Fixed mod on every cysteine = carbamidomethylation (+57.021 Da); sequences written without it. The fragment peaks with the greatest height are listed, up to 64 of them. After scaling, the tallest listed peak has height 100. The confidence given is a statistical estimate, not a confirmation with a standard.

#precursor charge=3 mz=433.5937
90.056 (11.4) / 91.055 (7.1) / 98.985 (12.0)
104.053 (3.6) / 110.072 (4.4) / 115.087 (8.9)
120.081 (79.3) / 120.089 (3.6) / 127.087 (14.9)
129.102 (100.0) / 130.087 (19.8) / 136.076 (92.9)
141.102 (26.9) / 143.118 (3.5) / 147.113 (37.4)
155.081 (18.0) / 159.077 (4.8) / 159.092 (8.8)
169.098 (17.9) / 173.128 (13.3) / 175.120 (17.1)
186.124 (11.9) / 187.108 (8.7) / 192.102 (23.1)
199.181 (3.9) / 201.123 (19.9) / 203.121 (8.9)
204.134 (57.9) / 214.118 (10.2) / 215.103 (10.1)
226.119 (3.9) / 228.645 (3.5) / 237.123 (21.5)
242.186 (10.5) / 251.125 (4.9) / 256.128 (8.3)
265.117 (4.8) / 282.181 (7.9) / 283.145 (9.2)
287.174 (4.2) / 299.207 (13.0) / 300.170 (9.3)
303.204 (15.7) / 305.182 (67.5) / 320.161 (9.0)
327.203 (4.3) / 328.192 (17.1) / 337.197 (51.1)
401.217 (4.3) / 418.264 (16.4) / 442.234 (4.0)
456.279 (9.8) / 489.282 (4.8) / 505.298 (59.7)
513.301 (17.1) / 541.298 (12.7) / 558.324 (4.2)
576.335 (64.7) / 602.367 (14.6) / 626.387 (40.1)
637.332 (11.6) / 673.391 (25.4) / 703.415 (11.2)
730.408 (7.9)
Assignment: LKVDLGPASLTGK
Confidence: high, 99%
Formula: C58H103N15O18 | Share of listed intensity explained: 61% | Bond coverage: 10 of 12 | Organism: Myxococcus xanthus | Precursor neutral mass: 1297.759 Da | Order not shown by the fragments: L1-K2, V3-D4
Peak assignments:
mz,ion
129.10,y1-H2O
305.18,y3
576.34,y6
505.30,y5
204.13,y2
337.20,y7^2+
626.39,b6
147.11,y1
141.10,PA-CO internal
673.39,y7
201.12,y4-NH3^2+
130.09,y1-NH3
155.08,GP internal
169.10,PA internal
328.19,y7-H2O^2+
418.26,y4
127.09,GP-CO internal
186.12,y2-H2O
242.19,b2
215.10,VD internal
456.28,b4
187.11,y2-NH3
256.13,PAS internal
730.41,y8
159.08,AS internal
489.28,b10-NH3^2+
558.32,y6-H2O
287.17,y3-H2O
226.12,GPA internal
228.65,b4^2+

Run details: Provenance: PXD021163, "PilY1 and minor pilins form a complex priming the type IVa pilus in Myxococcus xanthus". Origin (species): Myxococcus xanthus DK 1622. Experimental condition: strain: DK1622 derivative. Proteolysis: trypsin. Instrument = Q Exactive.